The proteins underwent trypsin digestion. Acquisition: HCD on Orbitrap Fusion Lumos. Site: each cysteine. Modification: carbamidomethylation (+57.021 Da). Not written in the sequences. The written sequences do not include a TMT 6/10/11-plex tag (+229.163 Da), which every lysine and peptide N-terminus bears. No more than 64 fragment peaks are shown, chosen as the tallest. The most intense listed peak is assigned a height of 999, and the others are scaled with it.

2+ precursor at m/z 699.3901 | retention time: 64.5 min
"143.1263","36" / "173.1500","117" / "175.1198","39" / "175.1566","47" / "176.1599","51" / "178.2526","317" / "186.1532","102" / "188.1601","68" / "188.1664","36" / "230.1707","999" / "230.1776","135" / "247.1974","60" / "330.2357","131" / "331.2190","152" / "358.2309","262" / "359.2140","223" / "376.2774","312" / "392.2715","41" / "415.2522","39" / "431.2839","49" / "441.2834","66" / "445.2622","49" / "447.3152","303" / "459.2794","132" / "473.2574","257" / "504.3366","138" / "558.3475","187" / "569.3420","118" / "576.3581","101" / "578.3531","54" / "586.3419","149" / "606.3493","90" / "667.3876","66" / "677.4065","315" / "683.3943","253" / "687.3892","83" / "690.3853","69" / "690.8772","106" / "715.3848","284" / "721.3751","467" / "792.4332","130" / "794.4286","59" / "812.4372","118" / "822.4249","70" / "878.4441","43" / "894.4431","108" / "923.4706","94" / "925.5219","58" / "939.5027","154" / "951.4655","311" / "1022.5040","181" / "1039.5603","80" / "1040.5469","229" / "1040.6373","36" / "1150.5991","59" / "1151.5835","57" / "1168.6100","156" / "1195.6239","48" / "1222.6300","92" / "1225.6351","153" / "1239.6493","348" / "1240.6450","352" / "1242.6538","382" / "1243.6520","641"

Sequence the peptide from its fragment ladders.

The precursor at m/z 699.3901 with charge 2+ has a neutral mass of 1396.766 Da.

y series read C-terminus first; origin at water plus a proton (19.018):
y1 376.2774: +357.2596 = K(+229.16)
y2 447.3152: +71.0378 = A
y3 576.3581: +129.0429 = E
y4 677.4065: +101.0484 = T
y5 792.4332: +115.0267 = D
y6 939.5027: +147.0695 = F
y7 1040.5469: +101.0442 = T
Mass difference, last y ion to MH+: 357.23 = Q with the terminal +229.16

b ladder, starting at 1.007 for a proton, read from the N-terminus:
b1 358.2309: +357.2236 = Q with the terminal +229.16
b2 459.2794: +101.0485 = T
b3 606.3493: +147.0699 = F
b4 721.3751: +115.0258 = D
b5 822.4249: +101.0498 = T
b6 951.4655: +129.0406 = E
b7 1022.5040: +71.0385 = A
Step from the last b ion to MH+ less water: 357.26 = K(+229.16)

This spectrum was matched to QTFDTEAK, which has a computed mass of 1396.760 Da.

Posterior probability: 99%
Annotated peaks: 230.1707 -> intact tag | 330.2357 -> a1 | 358.2309 -> b1 | 376.2774 -> y1 | 431.2839 -> a2 | 447.3152 -> y2 | 459.2794 -> b2 | 558.3475 -> y3-H2O | 576.3581 -> y3 | 578.3531 -> a3 | 606.3493 -> b3 | 677.4065 -> y4 | 690.3853 -> p-H2O 2+ | 690.8772 -> p-NH3 2+ | 721.3751 -> b4 | 792.4332 -> y5 | 794.4286 -> a5 | 822.4249 -> b5 | 923.4706 -> a6 | 939.5027 -> y6 | 951.4655 -> b6 | 1022.5040 -> b7 | 1040.5469 -> y7